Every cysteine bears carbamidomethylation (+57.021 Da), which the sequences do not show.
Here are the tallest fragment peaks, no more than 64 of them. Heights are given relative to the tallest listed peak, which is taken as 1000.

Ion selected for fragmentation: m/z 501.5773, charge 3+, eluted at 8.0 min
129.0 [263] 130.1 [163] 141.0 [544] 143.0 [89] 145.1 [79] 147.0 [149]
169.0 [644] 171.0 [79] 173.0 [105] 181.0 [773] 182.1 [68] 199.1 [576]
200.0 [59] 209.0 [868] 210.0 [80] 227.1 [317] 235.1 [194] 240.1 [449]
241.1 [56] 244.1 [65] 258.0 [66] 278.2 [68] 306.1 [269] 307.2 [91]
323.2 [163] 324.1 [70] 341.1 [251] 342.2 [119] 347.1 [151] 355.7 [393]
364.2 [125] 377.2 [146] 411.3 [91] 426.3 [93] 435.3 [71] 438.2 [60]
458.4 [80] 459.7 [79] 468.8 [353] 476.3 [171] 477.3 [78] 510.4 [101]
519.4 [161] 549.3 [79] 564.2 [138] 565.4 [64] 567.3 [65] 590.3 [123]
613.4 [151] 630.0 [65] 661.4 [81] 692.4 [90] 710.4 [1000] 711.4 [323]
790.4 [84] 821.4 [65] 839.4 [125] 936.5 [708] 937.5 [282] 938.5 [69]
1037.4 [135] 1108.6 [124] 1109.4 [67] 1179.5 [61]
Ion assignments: 147.0 = y_1; 347.1 = y_3; 476.3 = y_4; 613.4 = y_5; 710.4 = y_6; 355.7 = y_6^2; 839.4 = y_7; 936.5 = y_8; 468.8 = y_8^2; 1037.4 = y_9; 519.4 = y_9^2; 1108.6 = y_10; 1179.5 = y_11; 590.3 = y_11^2; 426.3 = y_12^3; 227.1 = b_2; 567.3 = b_6; 692.4 = y_6-H2O; 821.4 = y_7-H2O; 411.3 = y_7-H2O^2; 510.4 = y_9-H2O^2; 630.0 = y_12-H2O^2; 306.1 = b_3-H2O; 377.2 = b_4-H2O; 549.3 = b_6-H2O; 199.1 = a_2; 438.2 = a_5; 711.4 = y_6 M+1; 937.5 = y_8 M+1; 1109.4 = y_10 M+1
Candidate peptides:
1. EPPAATPEPHEAEK (0.99)
PTMs: none | Calculated monoisotopic mass: 1501.7049 Da | Share of listed intensity explained: 51% | Bonds covered: 11 of 13 | Neutral mass: 1501.710 Da | Termini: one end was not made by the enzyme | Residues the ladder does not order: E1-P2, A12-E13

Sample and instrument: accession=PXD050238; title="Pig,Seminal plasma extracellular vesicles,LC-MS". Organism(s): Sus scrofa domesticus. The sample: strain: Yorkshire; material: seminal plasma extracellular vesicles; extract: ultracentrifugation-isolated vesicles, urea lysis, FASP trypsin digest. Proteolysis was carried out with trypsin. Acquisition details: instrument Orbitrap Fusion, fragmentation HCD. MS2 resolution: low (0.5 m/z tolerance).